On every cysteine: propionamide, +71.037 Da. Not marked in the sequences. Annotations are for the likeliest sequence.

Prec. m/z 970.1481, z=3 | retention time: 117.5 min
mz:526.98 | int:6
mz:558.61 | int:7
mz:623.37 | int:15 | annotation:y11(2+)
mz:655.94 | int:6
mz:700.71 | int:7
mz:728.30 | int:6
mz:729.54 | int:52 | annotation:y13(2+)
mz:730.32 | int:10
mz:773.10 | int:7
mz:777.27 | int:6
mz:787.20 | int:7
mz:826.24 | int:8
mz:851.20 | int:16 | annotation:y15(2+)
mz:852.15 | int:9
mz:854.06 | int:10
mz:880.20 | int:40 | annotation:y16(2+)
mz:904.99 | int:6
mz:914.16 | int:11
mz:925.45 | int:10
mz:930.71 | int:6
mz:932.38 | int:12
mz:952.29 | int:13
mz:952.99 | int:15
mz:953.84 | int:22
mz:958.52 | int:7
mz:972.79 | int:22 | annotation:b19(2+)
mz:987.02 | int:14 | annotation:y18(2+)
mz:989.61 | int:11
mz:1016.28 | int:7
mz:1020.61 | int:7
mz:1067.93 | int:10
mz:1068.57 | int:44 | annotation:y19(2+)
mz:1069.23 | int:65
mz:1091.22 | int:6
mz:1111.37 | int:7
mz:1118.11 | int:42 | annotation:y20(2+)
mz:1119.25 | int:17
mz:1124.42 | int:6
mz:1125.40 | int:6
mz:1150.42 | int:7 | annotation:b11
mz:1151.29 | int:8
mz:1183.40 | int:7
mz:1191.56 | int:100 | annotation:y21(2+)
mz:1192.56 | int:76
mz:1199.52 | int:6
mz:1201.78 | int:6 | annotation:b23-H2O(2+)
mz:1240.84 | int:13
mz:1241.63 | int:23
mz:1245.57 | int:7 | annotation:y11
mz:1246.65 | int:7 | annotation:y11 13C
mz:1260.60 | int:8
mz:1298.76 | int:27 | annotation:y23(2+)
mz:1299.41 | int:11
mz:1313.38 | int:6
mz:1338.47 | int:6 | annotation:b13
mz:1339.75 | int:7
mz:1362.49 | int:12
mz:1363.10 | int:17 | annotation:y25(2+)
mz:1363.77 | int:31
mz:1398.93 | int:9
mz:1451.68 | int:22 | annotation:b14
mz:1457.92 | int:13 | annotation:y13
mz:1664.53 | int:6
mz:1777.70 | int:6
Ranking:
- LAGADVFVYDVGMIPDLPADCDAVDKK	fairly high
Mods: only the fixed ones | Precursor error: +6.5 ppm | Intensity explained: 45% | Order not shown by the fragments: L1-A2, G3-A4, D5-V6, D10-V11, P15-D16, L17-A19, D20-K27

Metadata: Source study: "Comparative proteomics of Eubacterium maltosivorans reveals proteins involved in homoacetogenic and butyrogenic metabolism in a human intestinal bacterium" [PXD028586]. organism=Eubacterium maltosivorans. Eubacterium maltosivorans, a human intestinal acetogen, was grown on lactate plus acetate, on H2/CO2, or on glucose to find proteins involved in lactate use and in the Wood-Ljungdahl pathway. Cell proteomes from each growth condition (three biological replicates each) were compared. Recorded for this sample: material: cells; time: late exponential phase. Peptides were produced with trypsin as the protease. Acquisition: CID on LTQ Orbitrap. Fragments were measured at unit resolution, so match them within 0.5 m/z.